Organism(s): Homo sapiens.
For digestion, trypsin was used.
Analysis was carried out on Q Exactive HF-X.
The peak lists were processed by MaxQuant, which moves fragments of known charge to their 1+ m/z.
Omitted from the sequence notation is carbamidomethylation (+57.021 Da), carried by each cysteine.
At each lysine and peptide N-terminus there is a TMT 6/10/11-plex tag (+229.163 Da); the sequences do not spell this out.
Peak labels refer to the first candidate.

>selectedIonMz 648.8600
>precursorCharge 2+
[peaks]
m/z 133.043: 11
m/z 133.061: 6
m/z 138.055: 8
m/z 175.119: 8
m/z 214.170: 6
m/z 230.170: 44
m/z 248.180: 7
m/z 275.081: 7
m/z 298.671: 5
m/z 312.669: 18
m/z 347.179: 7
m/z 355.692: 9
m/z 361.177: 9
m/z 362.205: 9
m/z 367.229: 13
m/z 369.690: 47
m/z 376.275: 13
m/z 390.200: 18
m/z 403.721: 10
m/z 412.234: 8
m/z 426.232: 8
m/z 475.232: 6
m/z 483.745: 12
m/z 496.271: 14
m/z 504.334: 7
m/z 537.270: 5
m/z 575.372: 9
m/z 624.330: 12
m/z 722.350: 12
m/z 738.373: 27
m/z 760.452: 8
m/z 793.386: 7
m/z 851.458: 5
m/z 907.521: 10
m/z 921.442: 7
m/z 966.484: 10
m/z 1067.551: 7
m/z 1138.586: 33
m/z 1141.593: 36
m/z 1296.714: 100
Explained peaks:
- y(1), 376.275
- y(2), 504.334
- y(3), 575.372
- y(5), 760.452
- y(6), 907.521
- b(1), 390.200
- b(2), 537.270
- b(4), 722.350
- b(5), 793.386
- b(6), 921.442
- a(1), 362.205
- prec, 1296.714
- Imm-C(cam), 133.043
- cleaved tag, 230.170
Proposed peptides:
1) CFGQAQK [98%]
Calculated monoisotopic mass: 1295.7062 Da
Precursor error: -0.6 ppm
Matched intensity: 43%
Cleavages seen: 5 of 6
Protein match: Alpha-2-macroglobulin-like protein 1 (A2ML1, A8K2U0)
Location: 1044-1050
Species: Homo sapiens